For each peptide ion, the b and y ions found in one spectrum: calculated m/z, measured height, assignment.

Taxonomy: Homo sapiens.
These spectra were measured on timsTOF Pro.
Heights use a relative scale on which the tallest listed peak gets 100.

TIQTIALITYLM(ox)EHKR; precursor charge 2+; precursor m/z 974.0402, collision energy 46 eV
215.139=68.4 [b2]
303.214=52.6 [y2]
343.198=55.9 [b3]
440.273=35.5 [y3]
444.245=100.0 [b4]
557.329=59.2 [b5]
569.315=45.4 [y4]
628.366=54.6 [b6]
716.351=26.3 [y5]
741.451=57.9 [b7]
829.435=41.5 [y6]
854.535=29.6 [b8]
955.582=6.6 [b9]
992.498=42.8 [y7]
1093.546=22.4 [y8]
1206.630=32.2 [y9]
1231.730=17.1 [b11]
1319.714=6.6 [y10]
1390.751=20.4 [y11]
1503.835=31.6 [y12]

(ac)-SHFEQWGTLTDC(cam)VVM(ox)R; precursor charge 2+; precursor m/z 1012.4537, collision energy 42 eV
267.109=63.6 [b2]
322.154=73.9 [y2]
414.177=68.2 [b3]
421.223=31.8 [y3]
520.291=80.7 [y4]
543.220=75.0 [b4]
671.278=100.0 [b5]
680.322=47.7 [y5]
795.349=11.4 [y6]
857.358=22.7 [b6]
896.396=59.1 [y7]
914.379=30.7 [b7]
1009.481=67.0 [y8]
1015.427=14.8 [b8]
1128.511=39.8 [b9]
1167.550=29.5 [y10]
1229.559=51.1 [b10]
1481.688=25.0 [y12]

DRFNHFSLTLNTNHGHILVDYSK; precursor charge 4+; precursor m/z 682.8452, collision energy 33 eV
335.656=34.5 [b5++]
397.208=56.5 [y3]
409.191=25.5 [b6++]
419.204=12.9 [b3]
452.707=36.1 [b7++]
509.249=15.3 [b8++]
512.235=24.7 [y4]
516.280=18.0 [y9++]
533.247=68.2 [b4]
559.773=62.7 [b9++]
584.809=25.9 [y10++]
611.304=27.8 [y5]
616.315=52.1 [b10++]
641.831=8.6 [y11++]
670.306=100.0 [b5]
673.336=18.0 [b11++]
692.354=14.1 [y12++]
723.860=19.2 [b12++]
724.388=17.3 [y6]
749.376=23.9 [y13++]
780.881=9.8 [b13++]
805.918=20.0 [y14++]
817.374=20.4 [b6]
837.472=8.6 [y7]
849.411=4.3 [b14++]
856.442=17.3 [y15++]
877.922=43.1 [b15++]
904.406=19.6 [b7]
912.984=16.1 [y16++]
946.451=38.8 [b16++]
956.500=38.4 [y17++]
974.531=32.9 [y8]
1031.552=10.2 [y9]
1059.535=16.1 [b18++]
1166.583=11.0 [b20++]
1231.622=14.9 [b10]
1383.702=3.9 [y12]

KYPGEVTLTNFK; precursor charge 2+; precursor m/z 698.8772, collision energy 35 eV
292.166=44.7 [b2]
294.181=7.4 [y2]
389.218=13.9 [b3]
408.224=6.8 [y3]
509.272=19.4 [y4]
575.282=20.7 [b5]
622.356=27.8 [y5]
674.351=18.8 [b6]
723.404=52.7 [y6]
775.398=13.9 [b7]
822.472=17.2 [y7]
888.483=12.3 [b8]
951.515=11.3 [y8]
989.530=10.4 [b9]
1008.536=25.9 [y9]
1103.573=13.3 [b10]
1105.589=100.0 [y10]
1268.652=18.8 [y11]

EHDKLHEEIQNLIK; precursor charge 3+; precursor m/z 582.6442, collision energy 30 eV
260.197=40.6 [y2]
267.109=80.6 [b2]
373.281=28.2 [y3]
380.690=54.1 [b6++]
382.136=26.5 [b3]
445.212=64.1 [b7++]
487.324=31.8 [y4]
509.733=52.9 [b8++]
510.231=32.3 [b4]
562.309=24.1 [y9++]
566.275=21.2 [b9++]
615.382=44.1 [y5]
618.851=40.0 [y10++]
623.315=36.5 [b5]
630.304=27.1 [b10++]
682.898=46.5 [y11++]
687.326=100.0 [b11++]
728.466=28.2 [y6]
740.412=53.5 [y12++]
743.868=98.2 [b12++]
760.374=34.1 [b6]
808.941=56.5 [y13++]
857.509=50.6 [y7]
986.552=20.6 [y8]
1018.459=19.4 [b8]
1123.611=24.7 [y9]
1131.543=12.4 [b9]

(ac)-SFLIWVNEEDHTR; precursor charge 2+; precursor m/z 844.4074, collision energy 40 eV
276.167=31.5 [y2]
277.118=100.0 [b2]
390.202=49.0 [b3]
413.226=19.5 [y3]
503.286=24.7 [b4]
528.253=12.0 [y4]
657.295=28.2 [y5]
689.366=22.7 [b5]
786.338=12.3 [y6]
900.381=15.6 [y7]
999.449=21.8 [y8]
1160.562=14.0 [b9]
1185.528=23.0 [y9]
1298.612=4.2 [y10]

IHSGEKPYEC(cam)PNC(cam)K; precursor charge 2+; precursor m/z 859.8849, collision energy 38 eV
251.150=75.5 [b2]
307.143=26.7 [y2]
338.182=27.8 [b3]
518.239=61.1 [y4]
524.246=100.0 [b5]
652.341=58.9 [b6]
678.270=51.1 [y5]
970.376=12.2 [y7]
1041.500=60.0 [b9]
1067.428=47.8 [y8]
1195.523=27.8 [y9]
1201.531=26.7 [b10]
1381.588=52.2 [y11]
1468.620=46.7 [y12]

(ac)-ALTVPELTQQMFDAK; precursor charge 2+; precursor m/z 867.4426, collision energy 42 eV
227.139=28.4 [b2]
328.187=68.8 [b3]
333.177=80.9 [y3]
427.255=79.4 [b4]
480.245=19.9 [y4]
611.286=47.5 [y5]
653.350=51.1 [b6]
739.344=34.0 [y6]
867.403=43.3 [y7]
867.482=29.8 [b8]
968.451=19.2 [y8]
1081.535=31.2 [y9]
1210.577=47.5 [y10]
1307.630=100.0 [y11]
1507.746=15.6 [y13]

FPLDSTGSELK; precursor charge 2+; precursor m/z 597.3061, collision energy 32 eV
245.128=49.5 [b2]
389.239=24.8 [y3]
473.239=54.4 [b4]
476.271=100.0 [y4]
533.293=60.4 [y5]
634.341=85.2 [y6]
661.319=36.6 [b6]
718.341=41.6 [b7]
721.373=58.4 [y7]
805.373=49.5 [b8]
836.400=96.0 [y8]
934.415=40.6 [b9]
949.484=71.3 [y9]
1046.536=35.6 [y10]
1047.499=44.6 [b10]